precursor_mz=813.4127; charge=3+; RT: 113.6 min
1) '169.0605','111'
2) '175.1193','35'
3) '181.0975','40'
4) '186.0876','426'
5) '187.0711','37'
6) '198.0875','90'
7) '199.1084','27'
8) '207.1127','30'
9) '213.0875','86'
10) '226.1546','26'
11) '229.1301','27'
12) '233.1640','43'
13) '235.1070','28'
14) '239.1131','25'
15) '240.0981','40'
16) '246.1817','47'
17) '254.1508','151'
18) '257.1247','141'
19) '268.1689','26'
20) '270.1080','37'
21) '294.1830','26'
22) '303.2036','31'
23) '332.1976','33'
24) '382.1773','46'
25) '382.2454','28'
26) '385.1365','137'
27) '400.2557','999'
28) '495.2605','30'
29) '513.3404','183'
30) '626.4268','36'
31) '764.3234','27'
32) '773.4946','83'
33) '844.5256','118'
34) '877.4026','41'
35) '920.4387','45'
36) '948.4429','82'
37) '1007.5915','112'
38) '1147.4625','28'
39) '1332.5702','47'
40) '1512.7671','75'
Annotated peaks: 400.2557 (y4), 186.0876 (b2), 513.3404 (y5), 254.1508 (int(PGV)), 257.1247 (b3), 385.1365 (int(PDGD)), 844.5256 (y8), 1007.5915 (y9), 169.0605 (b2-NH3), 213.0875 (int(PD)), 773.4946 (y7), 948.4429 (b10), 1332.5702 (b14), 246.1817 (y2), 382.1773 (int(YAF)), 877.4026 (b9), 181.0975 (int(TP-H2O)), 240.0981 (b3-NH3), 270.1080 (int(PDG)), 626.4268 (y6), 332.1976 (int(AFI)), 303.2036 (y3), 495.2605 (int(YAFI)), 207.1127 (int(YA-CO)), 382.2454 (y4-H2O), 235.1070 (int(YA)), 229.1301 (a3), 764.3234 (b8), 199.1084 (int(TP)), 239.1131 (b3-H2O)
Leading candidate: NAAGETPTIAPDGDVYAFILPGVK and a sodium ion in place of a proton (+21.982 Da), position not fixed by the fragments
Estimated probability: 90%

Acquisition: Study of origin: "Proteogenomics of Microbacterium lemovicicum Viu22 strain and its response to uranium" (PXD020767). The sample material stems from Microbacterium sp. LEw-1055. Sample details: strain: Viu22. Enzymatic digestion was performed using trypsin. The instrument used was Q Exactive HF.